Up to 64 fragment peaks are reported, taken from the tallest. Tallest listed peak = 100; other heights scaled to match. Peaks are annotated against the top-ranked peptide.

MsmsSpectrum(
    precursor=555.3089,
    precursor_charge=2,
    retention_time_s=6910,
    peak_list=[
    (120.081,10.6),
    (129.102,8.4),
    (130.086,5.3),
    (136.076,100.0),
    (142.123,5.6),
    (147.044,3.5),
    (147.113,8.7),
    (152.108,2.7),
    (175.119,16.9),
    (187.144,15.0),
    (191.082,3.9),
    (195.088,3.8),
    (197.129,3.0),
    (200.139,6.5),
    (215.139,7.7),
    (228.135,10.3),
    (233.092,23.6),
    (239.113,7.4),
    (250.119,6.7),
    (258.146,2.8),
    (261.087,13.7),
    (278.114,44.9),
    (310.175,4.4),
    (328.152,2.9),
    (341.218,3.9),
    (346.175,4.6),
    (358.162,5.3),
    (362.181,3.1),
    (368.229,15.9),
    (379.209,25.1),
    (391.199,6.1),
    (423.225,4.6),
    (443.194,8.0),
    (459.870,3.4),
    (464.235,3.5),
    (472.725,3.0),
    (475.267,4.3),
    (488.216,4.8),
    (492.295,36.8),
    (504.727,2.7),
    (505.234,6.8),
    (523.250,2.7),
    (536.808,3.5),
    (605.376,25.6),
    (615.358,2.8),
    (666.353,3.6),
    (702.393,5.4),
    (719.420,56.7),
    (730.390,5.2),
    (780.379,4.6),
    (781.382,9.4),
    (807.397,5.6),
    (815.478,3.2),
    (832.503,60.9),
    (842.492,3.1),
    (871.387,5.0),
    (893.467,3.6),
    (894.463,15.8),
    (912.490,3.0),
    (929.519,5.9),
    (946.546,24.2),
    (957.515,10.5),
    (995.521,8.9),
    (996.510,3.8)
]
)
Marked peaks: 120.08 = imm. F; 136.08 = imm. Y; 175.12 = y1; 200.14 = int NL-28; 228.14 = int NL; 250.12 = a2; 261.09 = b2-17; 278.11 = b2; 341.22 = int LNI; 362.18 = y3-17; 379.21 = y3; 391.20 = b3; 475.27 = y4-17; 488.22 = b4-17; 492.30 = y4; 605.38 = y5; 702.39 = y6-17; 719.42 = y6; 815.48 = y7-17; 832.50 = y7; 929.52 = y8-17; 946.55 = y8
Peptide call: YNLNILGFR
Estimated probability: 99%
Modifications: none; Chemical formula: C52H80N14O13; Calculated monoisotopic mass: 1108.6029 Da; Backbone bonds with an ion: 7 of 8; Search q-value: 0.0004; Taxon: Streptococcus pneumoniae; Order taken from the database: G7-F8

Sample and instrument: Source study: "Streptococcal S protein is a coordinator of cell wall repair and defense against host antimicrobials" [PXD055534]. This one is from Streptococcus pneumoniae D39. The study examines how the conserved streptococcal S protein (Ess) coordinates cell wall repair and modification in Streptococcus pneumoniae. Proteins interacting with the S protein were identified by GFP-Trap pull-down of a GFP-Ess fusion strain compared with a strain expressing GFP alone as a negative control, followed by LC-MS/MS. The sample: strain: D39; material: cell lysate; medium: C+Y medium; time: exponential phase (OD600 0.2); extract: GFP-Trap pull-down. The sample was digested using trypsin. Measurements were performed with Orbitrap Exploris 480 as the instrument.